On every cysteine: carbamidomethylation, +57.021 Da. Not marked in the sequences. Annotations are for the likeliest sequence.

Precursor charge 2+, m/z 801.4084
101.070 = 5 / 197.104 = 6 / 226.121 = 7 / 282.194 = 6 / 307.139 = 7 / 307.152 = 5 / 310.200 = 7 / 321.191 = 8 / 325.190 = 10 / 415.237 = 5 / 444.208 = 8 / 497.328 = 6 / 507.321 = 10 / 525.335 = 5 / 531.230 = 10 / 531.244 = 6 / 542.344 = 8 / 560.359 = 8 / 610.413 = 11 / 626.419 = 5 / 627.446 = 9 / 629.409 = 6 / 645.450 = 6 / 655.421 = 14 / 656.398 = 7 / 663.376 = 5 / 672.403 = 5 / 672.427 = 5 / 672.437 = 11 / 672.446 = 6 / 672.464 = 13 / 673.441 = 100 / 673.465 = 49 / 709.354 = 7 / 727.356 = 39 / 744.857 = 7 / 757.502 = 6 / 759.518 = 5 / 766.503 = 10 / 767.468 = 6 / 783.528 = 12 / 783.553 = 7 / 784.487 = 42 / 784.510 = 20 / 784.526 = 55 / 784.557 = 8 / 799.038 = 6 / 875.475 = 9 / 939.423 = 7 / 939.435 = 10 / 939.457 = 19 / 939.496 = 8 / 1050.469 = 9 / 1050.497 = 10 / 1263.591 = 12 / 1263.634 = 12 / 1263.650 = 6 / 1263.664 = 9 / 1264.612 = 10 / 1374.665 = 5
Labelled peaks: 101.070 imm(Q); 307.139 y2; 321.191 b3-18; 444.208 y3; 531.230 y4; 663.376 b6; 709.354 y6-18; 727.356 y6; 744.857 y13^2; 875.475 b8; 939.435 y8; 1050.469 y9-17; 1263.634 y11; 1374.665 y12-17
Proposed sequence: LPQPVQPDPVSHCK (0.99)
Mods: only the fixed ones
Elemental formula: C70H112N20O21S
Calculated mass: 1600.8032 Da
Precursor mass error: -0.6 ppm
Intensity explained: 19%
Backbone bonds with an ion: 7 of 13
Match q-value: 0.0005
Taxon: Homo sapiens
Residues whose order the peaks leave open: P2-Q3, P4-Q6, P7-D8, P9-V10, C13-K14

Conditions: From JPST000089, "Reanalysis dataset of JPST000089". Sample source (organism): Homo sapiens. Sample conditions: strain: TIG-120; material: dermal fibroblast cells. Digestion of the proteins employed trypsin. Mass spectrometer: TripleTOF 5600.